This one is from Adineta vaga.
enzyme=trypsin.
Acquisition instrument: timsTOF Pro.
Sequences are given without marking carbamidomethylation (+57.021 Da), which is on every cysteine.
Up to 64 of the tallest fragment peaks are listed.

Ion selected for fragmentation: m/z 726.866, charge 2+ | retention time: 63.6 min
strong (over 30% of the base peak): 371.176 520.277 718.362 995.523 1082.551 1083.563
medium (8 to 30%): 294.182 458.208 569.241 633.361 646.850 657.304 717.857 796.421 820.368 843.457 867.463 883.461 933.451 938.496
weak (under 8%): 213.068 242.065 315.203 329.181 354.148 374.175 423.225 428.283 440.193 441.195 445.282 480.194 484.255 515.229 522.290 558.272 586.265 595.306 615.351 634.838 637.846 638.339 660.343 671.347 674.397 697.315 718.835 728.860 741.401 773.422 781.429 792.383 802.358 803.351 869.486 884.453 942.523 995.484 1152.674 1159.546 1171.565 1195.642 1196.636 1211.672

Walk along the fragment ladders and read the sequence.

Precursor m/z = 726.866, charge = 2+, neutral mass = 1451.717 Da.

Here is the y series, read from the C-terminus and starting from water plus a proton (19.018):
y2 294.182: +275.164 = a gap (could be F + K, in either order)
y3 423.225: +129.043 = E
y4 520.277: +97.052 = P
y5 633.361: +113.084 = L/I
y6 796.421: +163.060 = Y
y7 867.463: +71.042 = A
y8 938.496: +71.033 = A
y9 995.523: +57.027 = G
y10 1082.551: +87.028 = S
y11 1195.642: +113.091 = L/I
From the final y ion to the full peptide (MH+): 257.08 = a gap (could be C(+57.02) + P, or E + Q, in either order)

The b-ion series, read from the N-terminus, with a start of 1.007 (one proton):
b 371.176: +370.169 = residues not identified by this step
b 458.208: +87.032 = S
b 515.229: +57.021 = G
b 586.265: +71.036 = A
b 657.304: +71.039 = A
b 820.368: +163.064 = Y
b 933.451: +113.083 = L/I
b 1159.546: +226.095 = a gap (could be E + P, in either order)
(MH+ - H2O) less the final b ion: 275.17 = a gap (could be F + K, in either order)

Together the steps give [gap 257.08]LSGAAYLPE[gap 275.164], with each open stretch written as its mass. I and L are not distinguished.

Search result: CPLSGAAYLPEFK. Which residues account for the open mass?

C(cam)P weighs 257.083, for the gap of 257.08.
FK weighs 275.163, for the gap of 275.164.
Its calculated mass is 1451.712 Da, and the precursor gives 1451.717.

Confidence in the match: 0.99
Fragment ions:
  520.277 y4
  371.176 b3
  1083.563 y10 isotope
  1082.551 y10
  995.523 y9
  867.463 y7
  458.208 b4
  820.368 b8
  633.361 y5
  646.850 y12²⁺
  717.857 parent-H2O²⁺
  796.421 y6
  938.496 y8
  294.182 y2
  657.304 b7
  933.451 b9
  1196.636 y11 isotope
  1195.642 y11
  637.846 y12-H2O²⁺
  423.225 y3
  440.193 b4-H2O
  1159.546 b11
  802.358 b8-H2O
  638.339 y12-NH3²⁺
  615.351 y5-H2O
  586.265 b6
  515.229 b5
  558.272 a6
  329.181 internal LSGA